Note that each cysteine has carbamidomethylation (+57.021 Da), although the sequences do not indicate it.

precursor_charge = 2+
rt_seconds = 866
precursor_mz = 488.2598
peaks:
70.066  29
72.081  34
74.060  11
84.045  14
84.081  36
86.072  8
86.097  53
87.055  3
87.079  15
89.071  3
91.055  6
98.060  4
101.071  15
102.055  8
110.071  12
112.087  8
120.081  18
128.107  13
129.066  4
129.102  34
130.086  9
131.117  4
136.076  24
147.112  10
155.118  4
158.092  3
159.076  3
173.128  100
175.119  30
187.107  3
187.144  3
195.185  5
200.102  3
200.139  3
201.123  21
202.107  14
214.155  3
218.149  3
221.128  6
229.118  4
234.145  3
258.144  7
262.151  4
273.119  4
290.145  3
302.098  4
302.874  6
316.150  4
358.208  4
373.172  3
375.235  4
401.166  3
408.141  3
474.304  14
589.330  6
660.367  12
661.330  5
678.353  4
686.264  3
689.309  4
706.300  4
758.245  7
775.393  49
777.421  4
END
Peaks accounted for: y1 (175.119) | y2 (262.151) | y3 (375.235) | y4 (474.304) | y5 (589.330) | y6 (660.367) | y7 (775.393) | b2 (201.123) | b3 (316.150) | y1-NH3 (158.092) | y3-NH3 (358.208) | a1 (74.060) | a2 (173.128) | DAD internal (302.098) | VDAD internal (401.166) | immonium V (72.081) | immonium L/I (86.097) | immonium R-NH3 (112.087)
Peptide: TVDADVLSR
Confidence: almost certain
Could also be: nothing close
PTMs: none | Monoisotopic mass: 974.5033 Da | Precursor error: +1.8 ppm | Bond coverage: 7 of 8 | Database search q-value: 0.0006 | Protein match: BOS complex subunit NCLN (Ncln, Q8VCM8) | Location: 74-82 | Organism: Mus musculus | Measured neutral mass: 974.505 Da | Order not shown by the fragments: T1-V2

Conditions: Sample species: Mus musculus. Conditions of this sample: genotype: wild type; treatment: IgG control pull-down. The protease used was trypsin. The mass spectrometer used was Q Exactive, with HCD as the fragmentation method.